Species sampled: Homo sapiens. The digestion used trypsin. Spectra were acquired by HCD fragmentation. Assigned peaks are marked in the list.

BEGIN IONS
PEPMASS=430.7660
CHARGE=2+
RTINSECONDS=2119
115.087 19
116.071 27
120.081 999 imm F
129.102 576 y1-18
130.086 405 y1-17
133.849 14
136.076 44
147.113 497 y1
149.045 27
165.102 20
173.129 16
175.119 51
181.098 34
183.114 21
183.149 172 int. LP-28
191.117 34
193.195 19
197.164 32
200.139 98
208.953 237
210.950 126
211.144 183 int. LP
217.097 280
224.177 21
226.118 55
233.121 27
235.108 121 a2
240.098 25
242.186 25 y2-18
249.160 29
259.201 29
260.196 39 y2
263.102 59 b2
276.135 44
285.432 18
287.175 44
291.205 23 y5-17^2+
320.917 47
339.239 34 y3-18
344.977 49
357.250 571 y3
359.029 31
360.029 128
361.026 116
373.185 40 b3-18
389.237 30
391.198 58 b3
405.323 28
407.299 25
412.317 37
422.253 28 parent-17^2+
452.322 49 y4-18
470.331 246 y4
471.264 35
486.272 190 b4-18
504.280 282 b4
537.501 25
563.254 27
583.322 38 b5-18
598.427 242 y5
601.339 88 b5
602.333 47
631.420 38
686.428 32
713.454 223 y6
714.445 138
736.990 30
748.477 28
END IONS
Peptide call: FDKLPIK [0.99]
Mods: none
Monoisotopic mass: 859.5167 Da
Intensity explained: 69%
Taxon: Homo sapiens
Measured neutral mass: 859.517 Da